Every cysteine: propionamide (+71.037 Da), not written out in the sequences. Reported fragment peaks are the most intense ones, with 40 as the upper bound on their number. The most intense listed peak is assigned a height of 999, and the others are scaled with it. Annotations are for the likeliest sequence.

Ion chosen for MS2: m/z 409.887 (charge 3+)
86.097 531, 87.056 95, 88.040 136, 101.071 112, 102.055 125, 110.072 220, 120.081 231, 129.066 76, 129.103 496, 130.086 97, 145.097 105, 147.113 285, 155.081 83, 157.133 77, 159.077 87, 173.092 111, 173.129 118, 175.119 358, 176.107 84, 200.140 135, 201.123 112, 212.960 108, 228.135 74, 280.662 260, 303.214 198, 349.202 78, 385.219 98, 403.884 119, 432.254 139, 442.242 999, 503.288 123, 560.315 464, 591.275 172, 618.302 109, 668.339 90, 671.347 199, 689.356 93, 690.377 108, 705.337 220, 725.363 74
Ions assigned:
175.119  y1 +R
303.214  y2 +K
432.254  y3 +E
503.288  y4 +A
560.315  y5 +G
280.662  y5^2
689.356  y6 +E
385.219  b3 +RVE
442.242  b4 +G
668.339  b6 +PE
725.363  b7 +G
671.347  y6-H2O
120.081  b2-NH3^2
403.884  p-H2O^3
101.071  int GA-CO
129.066  int GA
155.081  int GP
102.055  imm(E)
Best match: RVEGPEGAEKR - 99%
Modified residues: none
Calculated mass: 1226.6367 Da
Share of listed intensity explained: 52%
Bonds covered: 8 of 10
Protein match: Paralemmin 3 (PALM3, A0A3Q1LZW1)
Protein's organism: Bos taurus
Observed mass: 1226.639 Da

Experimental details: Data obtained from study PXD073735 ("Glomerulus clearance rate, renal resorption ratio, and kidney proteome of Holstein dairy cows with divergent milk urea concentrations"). Source organism: Bos taurus. Recorded for this sample: strain: German Holstein; material: kidney cortex and medulla; medium: total mixed ration, 15% crude protein. Digest: trypsin. Instrument = Q Exactive HF.